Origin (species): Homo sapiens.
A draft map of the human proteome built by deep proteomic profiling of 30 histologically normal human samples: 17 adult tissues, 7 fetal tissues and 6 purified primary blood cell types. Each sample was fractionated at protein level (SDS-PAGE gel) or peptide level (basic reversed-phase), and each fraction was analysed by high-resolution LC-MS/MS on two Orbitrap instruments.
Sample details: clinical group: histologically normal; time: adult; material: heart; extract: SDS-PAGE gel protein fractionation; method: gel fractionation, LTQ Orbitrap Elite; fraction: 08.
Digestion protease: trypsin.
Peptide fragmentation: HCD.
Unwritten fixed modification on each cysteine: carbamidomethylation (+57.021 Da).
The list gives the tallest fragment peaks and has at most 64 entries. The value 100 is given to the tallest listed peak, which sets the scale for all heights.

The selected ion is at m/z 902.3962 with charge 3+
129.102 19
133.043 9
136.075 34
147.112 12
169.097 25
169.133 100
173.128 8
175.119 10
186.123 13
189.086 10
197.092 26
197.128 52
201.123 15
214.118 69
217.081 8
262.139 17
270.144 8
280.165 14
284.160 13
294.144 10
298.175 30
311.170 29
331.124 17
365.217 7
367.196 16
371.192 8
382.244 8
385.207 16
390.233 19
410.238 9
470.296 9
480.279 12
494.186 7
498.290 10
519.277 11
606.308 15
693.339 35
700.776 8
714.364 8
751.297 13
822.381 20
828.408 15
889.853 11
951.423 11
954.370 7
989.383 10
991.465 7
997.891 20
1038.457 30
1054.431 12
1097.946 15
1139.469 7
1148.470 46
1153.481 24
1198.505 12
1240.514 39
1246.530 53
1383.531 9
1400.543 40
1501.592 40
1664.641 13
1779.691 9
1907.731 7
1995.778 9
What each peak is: 147.112 -> y1 +K, 262.139 -> y2 +D, 390.233 -> y3 +K, 519.277 -> y4 +E, 606.308 -> y5 +S, 693.339 -> y6 +S, 822.381 -> y7 +E, 951.423 -> y8 +E, 1038.457 -> y9 +S, 1153.481 -> y10 +D, 1240.514 -> y11 +S, 1400.543 -> y12 +C, 700.776 -> y12++, 1501.592 -> y13 +T, 751.297 -> y13++, 1664.641 -> y14 +Y, 889.853 -> y15++ +N, 1907.731 -> y16 +E, 954.370 -> y16++, 997.891 -> y17++ +S, 1054.431 -> y18++ +L, 1097.946 -> y19++ +S, 1148.470 -> y20++ +T, 1246.530 -> y22++ +PV, 214.118 -> b2 +VN, 311.170 -> b3 +P, 410.238 -> b4 +V, 129.102 -> y1-H2O, 989.383 -> y17-NH3++, 1139.469 -> y20-H2O++, 197.092 -> b2-NH3, 294.144 -> b3-NH3, 186.123 -> a2, 382.244 -> a4, 169.133 -> int(PV-CO), 173.128 -> int(VT-CO), 189.086 -> int(TS), 197.128 -> int(PV), 201.123 -> int(VT), 217.081 -> int(SE), 280.165 -> int(PVT-H2O), 298.175 -> int(PVT), 331.124 -> int(SEN), 385.207 -> int(PVTS), 494.186 -> int(SENY), 498.290 -> int(PVTSL), 133.043 -> imm. C(cam), 136.075 -> imm. Y
Candidate peptides:
* VNPVTSLSENYTCSDSEESSEKDK, probability 0.99
Chemical formula: C109H173N29O49S; Calculated monoisotopic mass: 2704.1658 Da; Error: +0.4 ppm; Intensity explained: 86%; Backbone bonds with an ion: 22 of 23; Protein: cGMP-inhibited 3',5'-cyclic phosphodiesterase 3A (PDE3A, Q14432); Protein positions: 395-418; Residues the ladder does not order: V1-N2